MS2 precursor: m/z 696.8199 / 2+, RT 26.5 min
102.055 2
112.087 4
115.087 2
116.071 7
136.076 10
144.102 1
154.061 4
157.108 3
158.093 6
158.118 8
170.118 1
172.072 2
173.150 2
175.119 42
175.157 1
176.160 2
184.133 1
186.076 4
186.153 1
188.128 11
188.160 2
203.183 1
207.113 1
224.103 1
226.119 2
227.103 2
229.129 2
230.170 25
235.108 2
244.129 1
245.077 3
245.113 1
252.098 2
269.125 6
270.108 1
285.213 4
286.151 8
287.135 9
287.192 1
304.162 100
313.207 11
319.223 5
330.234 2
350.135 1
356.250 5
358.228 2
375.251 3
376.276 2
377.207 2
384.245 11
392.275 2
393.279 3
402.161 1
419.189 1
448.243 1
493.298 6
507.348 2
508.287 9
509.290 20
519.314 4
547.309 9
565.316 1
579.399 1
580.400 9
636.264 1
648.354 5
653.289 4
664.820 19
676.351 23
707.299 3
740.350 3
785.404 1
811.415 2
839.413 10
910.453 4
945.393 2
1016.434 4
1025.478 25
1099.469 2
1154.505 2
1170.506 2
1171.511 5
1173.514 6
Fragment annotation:
m/z 175.119: y1
m/z 304.162: y2
m/z 419.189: y3
m/z 653.289: y5
m/z 945.393: y7
m/z 1016.434: y8
m/z 377.207: b1
m/z 448.243: b2
m/z 740.350: b4
m/z 157.108: y1-H2O
m/z 158.093: y1-NH3
m/z 286.151: y2-H2O
m/z 287.135: y2-NH3
m/z 402.161: y3-NH3
m/z 636.264: y5-NH3
m/z 384.245: b2-CH4SO
m/z 547.309: b3-CH4SO
m/z 676.351: b4-CH4SO
m/z 839.413: b5-CH4SO
m/z 910.453: b6-CH4SO
m/z 1025.478: b7-CH4SO
m/z 664.820: precursor-CH4SO++
m/z 350.135: internal YAD
m/z 102.055: immonium E
m/z 112.087: immonium R-NH3
m/z 136.076: immonium Y
m/z 230.170: cleaved tag
Candidates, best first:
1. (+229.16)-M(+15.99)AYEYADER, almost certain, 99%
Formula: C57[13C]4H90N13[15N]O21S | Monoisotopic mass: 1391.6230 Da | Mass error: +1.6 ppm | Source protein: Small ribosomal subunit protein uS14m (Mrps14, Q9CR88) | Residues: 43-51 | Species: Mus musculus | Neutral mass: 1391.625 Da

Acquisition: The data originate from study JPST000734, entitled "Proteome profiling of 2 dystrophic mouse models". Origin (species): Mus musculus. Experimental condition: strain: C57BL/6 background; material: tibialis anterior muscle; health: mixed: healthy and Duchenne muscular dystrophy models; time: 16 weeks of age; multiplexed genotypes: wild type, mdx, mdx52 (3 mice each); fraction: IEF fraction 29. Enzyme used for proteolysis: trypsin. The peptide ions were fragmented by HCD; the mass spectrometer was Q Exactive.